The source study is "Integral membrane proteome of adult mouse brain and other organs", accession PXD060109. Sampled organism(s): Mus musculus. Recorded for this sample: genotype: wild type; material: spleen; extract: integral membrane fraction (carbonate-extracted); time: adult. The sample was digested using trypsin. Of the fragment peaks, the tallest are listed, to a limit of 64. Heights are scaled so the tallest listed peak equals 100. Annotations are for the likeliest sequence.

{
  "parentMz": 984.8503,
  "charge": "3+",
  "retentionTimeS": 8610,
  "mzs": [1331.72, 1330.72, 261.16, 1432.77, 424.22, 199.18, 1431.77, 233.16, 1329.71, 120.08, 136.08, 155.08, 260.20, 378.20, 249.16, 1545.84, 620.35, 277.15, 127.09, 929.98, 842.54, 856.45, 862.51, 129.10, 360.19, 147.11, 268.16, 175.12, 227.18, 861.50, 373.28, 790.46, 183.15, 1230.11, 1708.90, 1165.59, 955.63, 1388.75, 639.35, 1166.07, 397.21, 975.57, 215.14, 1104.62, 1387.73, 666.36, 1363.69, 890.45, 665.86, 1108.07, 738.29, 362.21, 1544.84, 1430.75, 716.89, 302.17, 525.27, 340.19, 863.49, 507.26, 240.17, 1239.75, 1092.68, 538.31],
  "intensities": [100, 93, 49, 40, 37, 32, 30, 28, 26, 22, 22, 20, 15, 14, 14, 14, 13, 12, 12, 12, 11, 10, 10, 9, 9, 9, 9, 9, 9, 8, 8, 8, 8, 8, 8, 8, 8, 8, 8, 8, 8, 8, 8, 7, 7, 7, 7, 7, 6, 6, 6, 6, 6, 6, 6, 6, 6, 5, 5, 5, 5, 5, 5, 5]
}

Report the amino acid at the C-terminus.
The residue is lysine (K).

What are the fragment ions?
120.08 imm F; 129.10 y_1-H2O+; 147.11 y_1+; 199.18 a_2+; 227.18 b_2+; 260.20 y_2+; 373.28 y_3+; 842.54 y_7+; 856.45 y_14++; 890.45 y_22+++; 929.98 y_15++; 955.63 y_8+; 1092.68 y_9+; 1108.07 y_18++; 1165.59 y_19++; 1230.11 y_20++; 1239.75 y_10+; 1363.69 y_23++

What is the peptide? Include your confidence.
- IIGPLEDNELFNQDDFHLLENIILK: 99%
Another precursor seems to contribute: FIYITPEELAAVANFIR (2+, m/z 984.03): 175.12 y_1+; 261.16 b_2+; 424.22 b_3+; 620.35 y_5+; 790.46 y_7+; 861.50 y_8+; 1329.71 y_12+; 1430.75 y_13+